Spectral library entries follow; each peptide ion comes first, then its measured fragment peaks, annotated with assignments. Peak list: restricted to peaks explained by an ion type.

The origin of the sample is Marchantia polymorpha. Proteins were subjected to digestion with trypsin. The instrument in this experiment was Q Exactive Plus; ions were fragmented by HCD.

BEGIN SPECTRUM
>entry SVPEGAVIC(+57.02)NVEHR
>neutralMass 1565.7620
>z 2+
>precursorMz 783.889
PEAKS
110.071 (rel. 2) <immonium H>
159.112 (rel. 11) <a_2>
175.119 (rel. 6) <y_1>
187.107 (rel. 3) <b_2>
199.107 (rel. 4) <internal PE-CO>
227.102 (rel. 8) <internal PE>
284.122 (rel. 5) <internal PEG>
312.177 (rel. 7) <y_2>
355.160 (rel. 10) <internal PEGA>
441.218 (rel. 2) <y_3>
452.212 (rel. 1) <b_5-H2O>
454.227 (rel. 9) <internal PEGAV>
513.761 (rel. 1) <y_8++>
523.250 (rel. 2) <b_6-H2O>
540.289 (rel. 1) <y_4>
567.314 (rel. 5) <internal PEGAVI>
577.788 (rel. 7) <y_10++>
622.319 (rel. 1) <b_7-H2O>
633.309 (rel. 2) <y_11-H2O++>
642.312 (rel. 2) <y_11++>
654.327 (rel. 4) <y_5>
681.828 (rel. 3) <y_12-H2O++>
682.323 (rel. 4) <y_12-NH3++>
690.836 (rel. 100) <y_12++>
814.360 (rel. 14) <y_6>
927.445 (rel. 17) <y_7>
1026.516 (rel. 10) <y_8>
1097.550 (rel. 2) <y_9>
1154.575 (rel. 10) <y_10>
1283.619 (rel. 4) <y_11>
1380.663 (rel. 7) <y_12>
END SPECTRUM
Conf.: confident, 99%

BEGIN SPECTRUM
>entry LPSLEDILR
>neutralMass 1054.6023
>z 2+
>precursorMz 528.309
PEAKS
102.055 (rel. 2) <immonium E>
157.097 (rel. 8) <internal PS-CO>
167.081 (rel. 3) <internal PS-H2O>
173.128 (rel. 6) <internal SL-CO>
175.119 (rel. 9) <y_1>
183.112 (rel. 1) <internal SL-H2O>
183.149 (rel. 15) <a_2>
185.092 (rel. 15) <internal PS>
201.122 (rel. 2) <internal SL>
211.143 (rel. 11) <b_2>
215.138 (rel. 4) <internal LE-CO>
243.133 (rel. 2) <internal LE>
271.176 (rel. 1) <y_2-NH3>
280.167 (rel. 6) <b_3-H2O>
288.203 (rel. 4) <y_2>
298.176 (rel. 7) <b_3>
401.286 (rel. 11) <y_3>
427.219 (rel. 3) <internal PSLE>
462.759 (rel. 3) <y_8-H2O++>
471.765 (rel. 100) <y_8++>
516.312 (rel. 13) <y_4>
542.245 (rel. 3) <internal PSLED>
645.355 (rel. 24) <y_5>
655.328 (rel. 2) <b_6>
758.438 (rel. 28) <y_6>
827.456 (rel. 4) <y_7-H2O>
845.471 (rel. 74) <y_7>
942.524 (rel. 22) <y_8>
END SPECTRUM
Conf.: confident, 99%

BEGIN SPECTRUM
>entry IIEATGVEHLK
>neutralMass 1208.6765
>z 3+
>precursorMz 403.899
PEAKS
102.055 (rel. 14) <immonium E>
110.071 (rel. 12) <immonium H>
129.102 (rel. 38) <y_1-H2O>
130.086 (rel. 22) <y_1-NH3>
145.097 (rel. 8) <internal AT-CO>
147.113 (rel. 33) <y_1>
155.081 (rel. 20) <internal AT-H2O>
157.095 (rel. 4) <internal GV>
159.077 (rel. 4) <internal TG>
173.092 (rel. 43) <internal AT>
183.076 (rel. 20) <internal EA-H2O>
199.180 (rel. 100) <a_2>
201.086 (rel. 18) <internal EA>
215.139 (rel. 32) <internal IE-CO>
227.175 (rel. 22) <b_2>
243.133 (rel. 41) <internal IE>
249.098 (rel. 5) <internal EH-H2O>
251.149 (rel. 14) <internal HL>
260.196 (rel. 16) <y_2>
267.107 (rel. 11) <internal EH>
313.184 (rel. 5) <y_5++>
314.169 (rel. 5) <internal IEA>
341.696 (rel. 9) <y_6++>
356.215 (rel. 4) <b_3>
362.179 (rel. 5) <internal EHL-H2O>
380.192 (rel. 11) <internal EHL>
383.214 (rel. 11) <y_7-H2O++>
387.189 (rel. 6) <internal TGVE>
392.221 (rel. 29) <y_7++>
397.255 (rel. 25) <y_3>
418.732 (rel. 6) <y_8-H2O++>
423.197 (rel. 8) <internal GVEH>
427.738 (rel. 8) <y_8++>
483.255 (rel. 23) <y_9-H2O++>
492.259 (rel. 5) <y_9++>
508.287 (rel. 17) <y_4-H2O>
526.298 (rel. 37) <y_4>
625.364 (rel. 14) <y_5>
682.386 (rel. 59) <y_6>
783.433 (rel. 42) <y_7>
836.458 (rel. 5) <y_8-H2O>
854.467 (rel. 27) <y_8>
983.518 (rel. 12) <y_9>
END SPECTRUM
Conf.: confident, 99%

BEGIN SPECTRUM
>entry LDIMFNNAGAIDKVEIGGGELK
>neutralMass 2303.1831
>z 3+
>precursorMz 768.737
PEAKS
102.055 (rel. 9) <immonium E>
104.053 (rel. 11) <immonium M>
120.081 (rel. 26) <immonium F>
129.102 (rel. 25) <y_1-H2O>
130.086 (rel. 12) <y_1-NH3>
147.112 (rel. 34) <y_1>
187.070 (rel. 5) <internal GE>
201.123 (rel. 30) <a_2>
217.136 (rel. 26) <internal IM-CO>
229.093 (rel. 6) <internal NN>
229.117 (rel. 62) <b_2>
243.133 (rel. 7) <internal EI>
245.131 (rel. 12) <internal IM>
260.196 (rel. 21) <y_2>
262.117 (rel. 16) <internal FN>
314.205 (rel. 11) <a_3>
342.201 (rel. 63) <b_3>
360.157 (rel. 10) <internal DIM>
389.238 (rel. 27) <y_3>
447.196 (rel. 5) <internal FNNA>
503.278 (rel. 8) <y_5>
507.221 (rel. 8) <internal DIMF>
560.302 (rel. 35) <y_6>
629.348 (rel. 5) <y_12++>
673.385 (rel. 18) <y_7>
693.385 (rel. 18) <y_14++>
728.900 (rel. 18) <y_15++>
743.361 (rel. 7) <b_14-NH3++>
785.924 (rel. 24) <y_16++>
802.433 (rel. 24) <y_8>
830.396 (rel. 10) <b_7-H2O>
834.428 (rel. 9) <y_17-NH3++>
842.943 (rel. 54) <y_17++>
901.494 (rel. 19) <y_9>
907.967 (rel. 14) <y_18-NH3++>
916.477 (rel. 100) <y_18++>
959.440 (rel. 8) <b_9-NH3>
981.997 (rel. 66) <y_19++>
1038.547 (rel. 18) <y_20++>
1096.055 (rel. 15) <y_21++>
1144.628 (rel. 41) <y_11>
1240.654 (rel. 6) <y_12-NH3>
1257.683 (rel. 14) <y_12>
1328.719 (rel. 6) <y_13>
1385.766 (rel. 19) <y_14>
1456.782 (rel. 8) <y_15>
END SPECTRUM
Conf.: confident, 99%

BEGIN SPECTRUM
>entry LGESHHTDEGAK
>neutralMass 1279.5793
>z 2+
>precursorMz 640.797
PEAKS
101.108 (rel. 4) <immonium K>
102.055 (rel. 12) <immonium E>
110.071 (rel. 28) <immonium H>
129.102 (rel. 72) <y_1-H2O>
130.086 (rel. 48) <y_1-NH3>
143.118 (rel. 9) <a_2>
147.113 (rel. 76) <y_1>
171.113 (rel. 22) <b_2>
187.070 (rel. 5) <internal GE>
200.140 (rel. 7) <y_2-H2O>
217.083 (rel. 4) <internal ES>
218.150 (rel. 22) <y_2>
225.098 (rel. 14) <internal SH>
274.102 (rel. 7) <internal GES>
275.125 (rel. 4) <internal HH>
275.171 (rel. 51) <y_3>
300.156 (rel. 16) <b_3>
354.141 (rel. 7) <internal ESH>
369.177 (rel. 5) <b_4-H2O>
379.177 (rel. 8) <y_7++>
386.201 (rel. 22) <y_4-H2O>
387.191 (rel. 6) <b_4>
404.214 (rel. 86) <y_4>
411.162 (rel. 4) <internal GESH>
438.702 (rel. 5) <y_8-H2O++>
439.194 (rel. 5) <b_8++>
447.707 (rel. 33) <y_8++>
482.217 (rel. 13) <y_9-H2O++>
491.223 (rel. 55) <y_9++>
496.251 (rel. 32) <a_5>
503.711 (rel. 4) <b_9++>
506.236 (rel. 16) <b_5-H2O>
519.240 (rel. 20) <y_5>
524.246 (rel. 34) <b_5>
532.224 (rel. 24) <b_10++>
546.740 (rel. 13) <y_10-H2O++>
555.740 (rel. 23) <y_10++>
567.744 (rel. 14) <b_11++>
575.249 (rel. 10) <y_11-H2O++>
584.255 (rel. 87) <y_11++>
620.289 (rel. 51) <y_6>
631.791 (rel. 87) <parent-H2O++>
633.308 (rel. 16) <a_6>
661.302 (rel. 24) <b_6>
739.337 (rel. 16) <y_7-H2O>
757.347 (rel. 100) <y_7>
762.350 (rel. 9) <b_7>
859.371 (rel. 7) <b_8-H2O>
877.378 (rel. 51) <b_8>
894.408 (rel. 35) <y_8>
981.443 (rel. 21) <y_9>
1006.414 (rel. 21) <b_9>
1035.451 (rel. 5) <a_10>
1063.446 (rel. 21) <b_10>
1106.481 (rel. 10) <a_11>
1110.472 (rel. 6) <y_10>
1116.466 (rel. 7) <b_11-H2O>
1134.484 (rel. 39) <b_11>
1167.492 (rel. 11) <y_11>
END SPECTRUM
Conf.: confident, 99%